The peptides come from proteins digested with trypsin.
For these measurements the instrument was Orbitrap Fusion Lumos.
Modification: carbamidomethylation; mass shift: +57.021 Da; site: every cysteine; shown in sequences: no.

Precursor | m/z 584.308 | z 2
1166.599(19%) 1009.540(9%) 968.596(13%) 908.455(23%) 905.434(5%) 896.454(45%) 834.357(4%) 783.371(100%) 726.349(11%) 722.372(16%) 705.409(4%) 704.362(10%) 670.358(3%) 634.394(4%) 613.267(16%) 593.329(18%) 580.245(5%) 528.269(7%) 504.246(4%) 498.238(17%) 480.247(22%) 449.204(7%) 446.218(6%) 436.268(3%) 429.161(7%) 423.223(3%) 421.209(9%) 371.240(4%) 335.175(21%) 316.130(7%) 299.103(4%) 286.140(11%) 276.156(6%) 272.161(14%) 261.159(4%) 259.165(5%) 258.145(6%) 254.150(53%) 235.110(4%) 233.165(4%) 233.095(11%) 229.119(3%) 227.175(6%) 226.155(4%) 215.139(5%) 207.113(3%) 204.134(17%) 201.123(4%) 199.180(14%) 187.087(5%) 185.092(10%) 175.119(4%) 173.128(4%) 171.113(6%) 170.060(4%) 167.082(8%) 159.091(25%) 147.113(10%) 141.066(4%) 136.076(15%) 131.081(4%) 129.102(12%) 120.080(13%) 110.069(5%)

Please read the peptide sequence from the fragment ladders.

Given a precursor m/z of 584.308 and a charge of 2+, the neutral mass equals 1166.601 Da.

y-ion ladder, read starting at the C-terminus, from H2O plus a proton (19.018):
y1 147.113: +128.095 = K
y2 204.134: +57.021 = G
y3 335.175: +131.041 = M
y4 498.238: +163.063 = Y
y5 613.267: +115.029 = D
y6 726.349: +113.082 = L/I
y7 783.371: +57.022 = G
y8 896.454: +113.083 = L/I
y9 1009.540: +113.086 = L/I
Spacing between the final y ion and MH+: 158.07 = a gap, perhaps A + S, or G + T

What the steps support is [gap 158.07]LLGLDYMGK; they leave the rest open. L = Leu or Ile.

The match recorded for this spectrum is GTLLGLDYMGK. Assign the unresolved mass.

The gap of 158.07 is GT, calculated 158.069.
The whole peptide comes to 1166.601 Da, against 1166.601 measured.

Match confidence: 0.99
Fragment matches:
147.113 y1
204.134 y2
335.175 y3
498.238 y4
613.267 y5
726.349 y6
783.371 y7
896.454 y8
1009.540 y9
272.161 b3
129.102 y1-H2O
141.066 b2-H2O
254.150 b3-H2O
131.081 a2
171.113 internal-LG
199.180 internal-LL-CO
201.123 internal-LD-CO
215.139 internal-TL
227.175 internal-LL
229.119 internal-LD
286.140 internal-GLD
449.204 internal-GLDY
136.076 immonium Y
Further peaks fit a co-eluting peptide: EMWEIGFEK/2 at m/z 584.77, with y2 276.156, y3 423.223, y4 480.247, y5 593.329, y6 722.372, y7 908.455